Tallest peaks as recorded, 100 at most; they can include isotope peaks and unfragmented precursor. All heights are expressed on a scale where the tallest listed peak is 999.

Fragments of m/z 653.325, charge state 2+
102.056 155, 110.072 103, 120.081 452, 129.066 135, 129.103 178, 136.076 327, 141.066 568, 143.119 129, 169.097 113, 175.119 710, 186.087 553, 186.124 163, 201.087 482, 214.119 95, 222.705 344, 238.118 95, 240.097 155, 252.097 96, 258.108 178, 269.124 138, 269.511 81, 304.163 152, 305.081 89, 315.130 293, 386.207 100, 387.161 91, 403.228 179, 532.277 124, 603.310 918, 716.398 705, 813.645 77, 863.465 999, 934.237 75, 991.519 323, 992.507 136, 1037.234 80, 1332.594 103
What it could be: {"GGAEQFIAEVER": "firm"}
Intensity explained: 68%
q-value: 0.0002
Protein: T-complex protein 1 subunit eta (SMACR_06061, A0A8S8ZLD2)
Neutral mass: 1304.635 Da
Order taken from the database: G1-A3
Fragment annotation: [(102.06, "E immonium"), (120.08, "F immonium"), (129.07, "internal GA"), (175.12, "y1"), (186.09, "b3"), (201.09, "internal AE"), (240.10, "internal EQ-H2O"), (258.11, "internal EQ"), (304.16, "y2"), (315.13, "b4"), (386.21, "y3-NH3"), (403.23, "y3"), (532.28, "y4"), (603.31, "y5"), (716.40, "y6"), (863.47, "y7"), (991.52, "y8")]

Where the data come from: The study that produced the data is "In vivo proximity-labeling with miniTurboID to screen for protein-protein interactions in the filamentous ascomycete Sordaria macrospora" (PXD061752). Taxonomy: Sordaria macrospora. Conditions of this sample: material: mycelium, biotin affinity-enriched proteins; medium: Biomalt maize medium. The peptides result from digestion with trypsin. Recorded on Q Exactive HF. Fragments with a clear isotope pattern were recalculated as singly charged ions.